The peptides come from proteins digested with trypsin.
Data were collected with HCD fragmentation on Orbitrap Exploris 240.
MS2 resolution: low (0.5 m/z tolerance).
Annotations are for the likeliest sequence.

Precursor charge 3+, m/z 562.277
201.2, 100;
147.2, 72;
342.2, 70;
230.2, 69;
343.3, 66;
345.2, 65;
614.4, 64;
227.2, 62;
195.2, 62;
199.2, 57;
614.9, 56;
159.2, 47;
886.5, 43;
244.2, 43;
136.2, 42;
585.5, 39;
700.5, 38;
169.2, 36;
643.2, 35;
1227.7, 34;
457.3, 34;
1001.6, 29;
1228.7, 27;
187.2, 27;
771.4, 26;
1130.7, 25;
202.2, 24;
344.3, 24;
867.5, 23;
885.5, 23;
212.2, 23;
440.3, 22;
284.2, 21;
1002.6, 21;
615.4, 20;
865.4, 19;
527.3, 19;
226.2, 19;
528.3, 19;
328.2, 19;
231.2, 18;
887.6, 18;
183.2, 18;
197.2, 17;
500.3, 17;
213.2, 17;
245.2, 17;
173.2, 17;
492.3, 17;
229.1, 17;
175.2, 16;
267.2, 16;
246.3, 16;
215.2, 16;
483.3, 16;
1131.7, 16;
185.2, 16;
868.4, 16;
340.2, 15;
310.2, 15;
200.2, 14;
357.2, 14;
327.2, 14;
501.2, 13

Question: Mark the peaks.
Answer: y1 at 147.2 | y2 at 246.3 | y3 at 343.3 | y4 at 457.3 | y5 at 585.5 | y6 at 700.5 | y7 at 886.5 | y8 at 1001.6 | y9 at 1130.7 | y10 at 1227.7 | y10^2 at 614.4 | b2 at 230.2 | b3 at 345.2 | b2-H2O at 212.2 | b3-H2O at 327.2 | b3-NH3 at 328.2 | a5 at 527.3 | y2-NH3 or y4^2 at 229.1 | b4-H2O or y4-NH3 at 440.3 | immonium W at 159.2 | y7 iso1 at 887.6 | y8 iso1 at 1002.6 | y9 iso1 at 1131.7

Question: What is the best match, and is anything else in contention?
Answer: TQDLPEDWDKNPVK, probability 0.99

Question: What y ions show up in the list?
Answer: y1, y2, y3, y4, y5, y6, y7, y8, y9 and y10.